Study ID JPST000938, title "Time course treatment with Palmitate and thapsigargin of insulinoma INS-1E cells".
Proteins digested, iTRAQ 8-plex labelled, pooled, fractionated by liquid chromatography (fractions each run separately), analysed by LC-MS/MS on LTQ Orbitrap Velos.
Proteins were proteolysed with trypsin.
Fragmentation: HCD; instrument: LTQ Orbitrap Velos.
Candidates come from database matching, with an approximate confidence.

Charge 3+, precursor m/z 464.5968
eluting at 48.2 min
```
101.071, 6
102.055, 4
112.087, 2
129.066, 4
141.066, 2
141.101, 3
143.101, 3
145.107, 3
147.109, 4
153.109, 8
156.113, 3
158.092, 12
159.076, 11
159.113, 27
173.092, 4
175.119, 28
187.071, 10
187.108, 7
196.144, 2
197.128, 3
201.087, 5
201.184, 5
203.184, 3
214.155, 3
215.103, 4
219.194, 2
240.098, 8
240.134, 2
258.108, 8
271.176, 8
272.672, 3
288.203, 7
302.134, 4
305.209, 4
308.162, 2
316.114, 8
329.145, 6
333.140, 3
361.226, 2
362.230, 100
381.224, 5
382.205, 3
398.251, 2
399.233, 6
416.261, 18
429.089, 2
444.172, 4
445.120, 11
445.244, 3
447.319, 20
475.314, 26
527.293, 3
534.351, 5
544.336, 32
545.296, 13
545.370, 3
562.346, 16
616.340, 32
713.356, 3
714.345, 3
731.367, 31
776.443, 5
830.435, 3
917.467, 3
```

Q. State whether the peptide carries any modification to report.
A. Yes. Modification list: an iTRAQ 8-plex tag on the N-terminus.

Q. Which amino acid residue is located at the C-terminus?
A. That is arginine (R).

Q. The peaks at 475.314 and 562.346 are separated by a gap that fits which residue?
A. The spacing comes out at 87.032. That corresponds to serine (S), residue mass 87.032.

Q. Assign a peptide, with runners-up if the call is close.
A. (+304.21)-GISVDAEQIR
Match probability: 0.99

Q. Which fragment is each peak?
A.
b1 362.23
y5 616.34
b3-H2O 544.34
y6 731.37
y1 175.12
int. SV-CO 159.11
b2 475.31
a2 447.32
y3 416.26
b3 562.35
y1-NH3 158.09
int. DA-CO 159.08
int. DA 187.07
int. DAE 316.11
int. EQ 258.11
y2-NH3 271.18
int. EQ-H2O 240.10
int. SV 187.11
y2 288.20
int. AEQ 329.15
Imm-Q 101.07
y3-NH3 399.23
a3 534.35
b5 776.44
int. AE 201.09
int. VD 215.10
Imm-E 102.06
int. DAEQ 444.17
intact tag 305.21
int. SVD 302.13
int. AE-CO 173.09
y4-H2O 527.29
y7 830.44
y6-NH3 714.35
y6-H2O 713.36
y8 917.47
y3-H2O 398.25
Imm-R-NH3 112.09